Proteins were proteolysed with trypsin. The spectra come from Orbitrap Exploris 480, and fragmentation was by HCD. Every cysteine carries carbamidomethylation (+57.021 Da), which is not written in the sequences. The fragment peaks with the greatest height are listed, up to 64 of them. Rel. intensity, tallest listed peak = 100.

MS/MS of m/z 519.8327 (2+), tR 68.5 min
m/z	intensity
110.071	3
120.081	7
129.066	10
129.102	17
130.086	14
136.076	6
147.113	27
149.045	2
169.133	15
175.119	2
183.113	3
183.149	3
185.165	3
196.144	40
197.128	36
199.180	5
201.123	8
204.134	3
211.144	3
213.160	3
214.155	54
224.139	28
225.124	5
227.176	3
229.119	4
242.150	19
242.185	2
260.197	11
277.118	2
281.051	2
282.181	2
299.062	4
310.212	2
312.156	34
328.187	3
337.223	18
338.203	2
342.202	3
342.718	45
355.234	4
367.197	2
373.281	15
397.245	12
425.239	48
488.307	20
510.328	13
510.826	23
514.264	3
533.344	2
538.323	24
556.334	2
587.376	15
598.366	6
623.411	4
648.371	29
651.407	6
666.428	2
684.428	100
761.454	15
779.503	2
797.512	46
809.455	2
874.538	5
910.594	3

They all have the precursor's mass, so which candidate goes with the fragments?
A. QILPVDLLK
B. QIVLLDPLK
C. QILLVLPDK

QILPVDLLK, listed as A. Compare the matched b and y ions: 11 for A, 5 for B and 7 for C.

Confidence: 99%
Explained peaks: 129.102 y1-H2O, 130.086 y1-NH3, 147.113 y1, 169.133 int. PV-CO, 183.149 int. LP-CO, 197.128 int. PV, 199.180 int. IL-CO, 201.123 int. DL-CO, 211.144 int. LP, 214.155 a2, 224.139 b2-H2O, 225.124 b2-NH3, 227.176 int. IL, 229.119 int. DL, 242.150 b2, 242.185 y2-H2O, 260.197 y2, 310.212 int. LPV, 312.156 int. PVD, 328.187 int. VDL, 337.223 b3-H2O, 342.202 int. DLL, 342.718 y6++, 355.234 b3, 373.281 y3, 425.239 int. LPVD, 488.307 y4, 510.826 precursor-H2O++, 533.344 b5-H2O, 538.323 int. PVDLL, 587.376 y5, 648.371 b6-H2O, 684.428 y6, 761.454 b7-H2O, 779.503 y7-H2O, 797.512 y7, 874.538 b8-H2O, 910.594 y8